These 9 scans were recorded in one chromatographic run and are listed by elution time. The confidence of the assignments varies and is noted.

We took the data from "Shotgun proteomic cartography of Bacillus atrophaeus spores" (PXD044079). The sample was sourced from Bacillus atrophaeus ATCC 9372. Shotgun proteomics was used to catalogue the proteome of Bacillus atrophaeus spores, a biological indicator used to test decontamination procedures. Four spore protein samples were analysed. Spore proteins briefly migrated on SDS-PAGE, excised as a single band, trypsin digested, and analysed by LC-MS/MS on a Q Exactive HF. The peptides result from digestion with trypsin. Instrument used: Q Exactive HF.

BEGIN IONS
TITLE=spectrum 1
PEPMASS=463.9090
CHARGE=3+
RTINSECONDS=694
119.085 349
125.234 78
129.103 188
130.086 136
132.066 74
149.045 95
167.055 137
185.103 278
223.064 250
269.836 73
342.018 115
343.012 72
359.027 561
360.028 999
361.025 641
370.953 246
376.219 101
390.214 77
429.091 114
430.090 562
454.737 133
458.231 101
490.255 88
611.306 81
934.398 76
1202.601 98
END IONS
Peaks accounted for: 611.306: y5; 390.214: b6^2; 454.737: b7^2; 490.255: b8^2; 129.103: y1-H2O; 130.086: y1-NH3; 458.231: precursor-NH3^3
Top candidate: KIRDEHEAYTK
Confidence: 90%
Alternative assignments: -
Monoisotopic mass: 1388.7048 Da | Matched intensity: 14% | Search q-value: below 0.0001 | Taxon: Bacillus atrophaeus | Neutral mass: 1388.705 Da | Stretches of unproven order: K1-H6, Y9-K11

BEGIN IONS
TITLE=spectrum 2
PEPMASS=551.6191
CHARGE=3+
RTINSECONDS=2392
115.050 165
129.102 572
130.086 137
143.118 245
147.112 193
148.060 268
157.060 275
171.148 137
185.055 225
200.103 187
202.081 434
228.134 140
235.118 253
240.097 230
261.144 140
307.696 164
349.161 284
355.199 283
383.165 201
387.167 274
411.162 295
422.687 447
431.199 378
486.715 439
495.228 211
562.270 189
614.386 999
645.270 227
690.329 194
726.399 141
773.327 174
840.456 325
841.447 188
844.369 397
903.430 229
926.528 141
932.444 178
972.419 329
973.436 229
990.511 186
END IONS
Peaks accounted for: 147.112: y1; 614.386: y6; 307.696: y6^2; 202.081: b2; 129.102: y1-H2O; 130.086: y1-NH3; 926.528: y10-CH4SO; 185.055: b2-NH3; 349.161: int. PNH; 355.199: int. PGTV
Top candidate: SNPNHIAASM(+15.99)PGTVIK
Confidence: 90%
Alternative assignments: -
Monoisotopic mass: 1651.8352 Da | Matched intensity: 32% | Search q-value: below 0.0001 | Taxon: Bacillus atrophaeus | Neutral mass: 1651.835 Da | Stretches of unproven order: S1-N2, P3-M10, P11-I15

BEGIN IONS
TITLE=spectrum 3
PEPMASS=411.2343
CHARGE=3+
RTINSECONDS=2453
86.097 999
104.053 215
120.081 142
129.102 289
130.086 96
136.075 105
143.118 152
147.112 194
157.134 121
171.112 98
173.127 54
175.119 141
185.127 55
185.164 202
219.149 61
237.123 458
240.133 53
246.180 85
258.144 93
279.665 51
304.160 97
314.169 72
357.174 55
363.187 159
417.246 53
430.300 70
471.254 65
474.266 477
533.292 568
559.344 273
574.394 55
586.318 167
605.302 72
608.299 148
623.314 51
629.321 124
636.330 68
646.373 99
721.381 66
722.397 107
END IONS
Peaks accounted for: 147.112: y1; 363.187: y3; 533.292: y5; 646.373: y6; 258.144: b5^2; 586.318: b6; 129.102: y1-H2O; 130.086: y1-NH3; 357.174: int. EGVA; 86.097: L/I immonium
Top candidate: TKEGVAIGLSEK
Confidence: 90%
Alternative assignments: -
Monoisotopic mass: 1230.6820 Da | Matched intensity: 42% | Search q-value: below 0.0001 | Taxon: Bacillus atrophaeus | Neutral mass: 1230.681 Da | Stretches of unproven order: T1-V5, G8-L9, S10-E11

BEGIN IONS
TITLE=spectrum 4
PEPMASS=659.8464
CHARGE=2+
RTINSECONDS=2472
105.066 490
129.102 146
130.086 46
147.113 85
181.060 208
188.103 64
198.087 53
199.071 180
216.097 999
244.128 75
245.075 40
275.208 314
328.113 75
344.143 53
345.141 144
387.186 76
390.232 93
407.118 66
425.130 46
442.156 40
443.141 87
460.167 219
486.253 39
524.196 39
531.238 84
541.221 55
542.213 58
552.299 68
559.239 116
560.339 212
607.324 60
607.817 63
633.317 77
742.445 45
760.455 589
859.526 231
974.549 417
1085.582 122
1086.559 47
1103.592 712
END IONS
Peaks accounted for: 147.113: y1; 275.208: y2; 390.232: y3; 560.339: y5; 760.455: y7; 859.526: y8; 974.549: y9; 1103.592: y10; 552.299: y10^2; 216.097: b2; 345.141: b3; 460.167: b4; 559.239: b5; 129.102: y1-H2O; 130.086: y1-NH3; 742.445: y7-H2O; 1085.582: y10-H2O; 1086.559: y10-NH3; 607.324: y11-H2O^2; 607.817: y11-NH3^2; 198.087: b2-H2O; 199.071: b2-NH3; 328.113: b3-NH3; 442.156: b4-H2O; 443.141: b4-NH3; 541.221: b5-H2O; 542.213: b5-NH3; 188.103: a2; 531.238: a5; 244.128: int. DK; 245.075: int. ED; 344.143: int. EDV; 387.186: int. TGLD
Top candidate: SQEDVVTGLDKK
Confidence: 99%
Alternative assignments: -
Monoisotopic mass: 1317.6776 Da | Matched intensity: 85% | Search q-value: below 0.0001 | Taxon: Bacillus atrophaeus | Neutral mass: 1317.678 Da | Stretches of unproven order: S1-Q2, V6-T7, G8-L9

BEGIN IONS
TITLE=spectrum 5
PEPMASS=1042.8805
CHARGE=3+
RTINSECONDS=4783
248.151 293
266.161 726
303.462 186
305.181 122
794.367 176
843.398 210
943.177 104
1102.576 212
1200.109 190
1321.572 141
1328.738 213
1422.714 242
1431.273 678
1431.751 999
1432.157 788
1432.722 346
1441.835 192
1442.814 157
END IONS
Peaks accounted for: 305.181: y3; 1102.576: y10; 1328.738: y12; 1441.835: y13; 1200.109: y22^2; 266.161: b2; 843.398: b15^2; 1422.714: y26-NH3^2; 248.151: b2-H2O
Top candidate: HKPTYTPHVDTGDHVIIINAEQIELTGK
Confidence: 60%
Alternative assignments: -
Neutral mass: 3125.620 Da

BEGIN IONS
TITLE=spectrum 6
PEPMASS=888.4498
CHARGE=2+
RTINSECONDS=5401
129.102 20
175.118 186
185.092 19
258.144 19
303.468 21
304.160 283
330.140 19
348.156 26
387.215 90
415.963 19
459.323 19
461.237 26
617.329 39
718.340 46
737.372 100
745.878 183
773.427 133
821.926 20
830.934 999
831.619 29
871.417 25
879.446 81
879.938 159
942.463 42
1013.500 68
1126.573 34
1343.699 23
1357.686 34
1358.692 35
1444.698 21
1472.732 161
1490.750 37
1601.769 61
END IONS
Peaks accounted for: 175.118: y1; 304.160: y2; 617.329: y5; 773.427: y6; 1490.750: y13; 745.878: y13^2; 830.934: y15^2; 1343.699: b13; 1472.732: b14; 1601.769: b15; 871.417: y7-NH3; 942.463: y8-NH3; 1013.500: y9-NH3; 1126.573: y10-NH3; 737.372: y13-NH3^2; 821.926: y15-H2O^2; 258.144: a3; 879.446: precursor-H2O^2; 879.938: precursor-NH3^2; 185.092: int. PS; 348.156: int. PSY; 461.237: int. IPSY
Top candidate: DGIPSYLAADRLAEER
Confidence: 90%
Alternative assignments: -
Monoisotopic mass: 1774.8850 Da | Matched intensity: 89% | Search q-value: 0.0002 | Taxon: Bacillus atrophaeus | Neutral mass: 1774.885 Da | Stretches of unproven order: G2-I3, P4-D10, L12-A13

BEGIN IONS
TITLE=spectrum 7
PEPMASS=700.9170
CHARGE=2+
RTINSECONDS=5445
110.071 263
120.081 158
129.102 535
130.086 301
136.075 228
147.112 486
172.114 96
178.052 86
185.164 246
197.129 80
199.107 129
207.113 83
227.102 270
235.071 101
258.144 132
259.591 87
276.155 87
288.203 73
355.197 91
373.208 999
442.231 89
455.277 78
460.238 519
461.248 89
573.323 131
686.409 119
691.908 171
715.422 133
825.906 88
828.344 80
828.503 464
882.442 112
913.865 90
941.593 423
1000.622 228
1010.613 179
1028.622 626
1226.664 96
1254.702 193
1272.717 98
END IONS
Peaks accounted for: 147.112: y1; 276.155: y2; 373.208: y3; 460.238: y4; 573.323: y5; 686.409: y6; 455.277: b4; 715.422: b6; 828.503: b7; 941.593: b8; 1028.622: b9; 1254.702: b11; 129.102: y1-H2O; 130.086: y1-NH3; 258.144: y2-H2O; 355.197: y3-H2O; 442.231: y4-H2O; 1010.613: b9-H2O; 1000.622: a9; 691.908: precursor-H2O^2; 199.107: int. PE-CO; 227.102: int. PE; 120.081: F immonium
Top candidate: GRLQFLILSPEK
Confidence: 99%
Alternative assignments: -
Monoisotopic mass: 1399.8187 Da | Matched intensity: 77% | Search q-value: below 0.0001 | Taxon: Bacillus atrophaeus | Neutral mass: 1399.819 Da | Stretches of unproven order: G1-Q4, F5-L6

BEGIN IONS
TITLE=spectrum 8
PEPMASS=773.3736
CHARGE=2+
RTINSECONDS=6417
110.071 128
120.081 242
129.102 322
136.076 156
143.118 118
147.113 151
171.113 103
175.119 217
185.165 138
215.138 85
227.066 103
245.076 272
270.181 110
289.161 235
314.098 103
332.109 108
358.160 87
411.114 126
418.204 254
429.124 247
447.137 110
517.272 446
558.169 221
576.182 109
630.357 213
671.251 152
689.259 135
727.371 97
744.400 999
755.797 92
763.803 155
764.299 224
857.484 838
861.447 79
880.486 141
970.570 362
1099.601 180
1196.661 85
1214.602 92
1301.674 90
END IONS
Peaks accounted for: 175.119: y1; 289.161: y2; 418.204: y3; 517.272: y4; 630.357: y5; 744.400: y6; 857.484: y7; 970.570: y8; 1099.601: y9; 1301.674: y11; 245.076: b2; 332.109: b3; 447.137: b4; 576.182: b5; 689.259: b6; 727.371: y6-NH3; 227.066: b2-H2O; 314.098: b3-H2O; 429.124: b4-H2O; 558.169: b5-H2O; 671.251: b6-H2O; 358.160: int. DEL
Top candidate: EDSDELINIVENR
Confidence: 99%
Alternative assignments: -
Monoisotopic mass: 1544.7318 Da | Matched intensity: 69% | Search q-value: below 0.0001 | Taxon: Bacillus atrophaeus | Neutral mass: 1544.733 Da | Stretches of unproven order: E1-D2

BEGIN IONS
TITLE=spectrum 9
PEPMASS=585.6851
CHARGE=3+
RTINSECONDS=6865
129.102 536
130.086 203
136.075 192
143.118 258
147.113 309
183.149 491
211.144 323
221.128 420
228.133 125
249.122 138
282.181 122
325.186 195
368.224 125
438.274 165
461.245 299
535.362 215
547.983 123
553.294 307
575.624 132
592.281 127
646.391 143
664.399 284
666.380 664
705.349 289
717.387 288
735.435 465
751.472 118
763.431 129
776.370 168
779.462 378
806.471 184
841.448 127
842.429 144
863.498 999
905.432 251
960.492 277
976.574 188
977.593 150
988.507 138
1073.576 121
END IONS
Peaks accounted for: 147.113: y1; 535.362: y4; 664.399: y5; 735.435: y6; 368.224: y6^2; 806.471: y7; 863.498: y8; 976.574: y9; 211.144: b2; 438.274: b4; 666.380: b6; 779.462: b7; 129.102: y1-H2O; 130.086: y1-NH3; 646.391: y5-H2O; 183.149: a2; 751.472: a7; 228.133: int. LN; 325.186: int. PLN; 553.294: int. PLNLD
Top candidate: LPLNLDLLGAAEFKLK
Confidence: 98%
Alternative assignments: -
Monoisotopic mass: 1754.0342 Da | Matched intensity: 62% | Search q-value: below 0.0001 | Taxon: Bacillus atrophaeus | Neutral mass: 1754.033 Da | Stretches of unproven order: L1-P2, L3-N4, L5-D6, F13-L15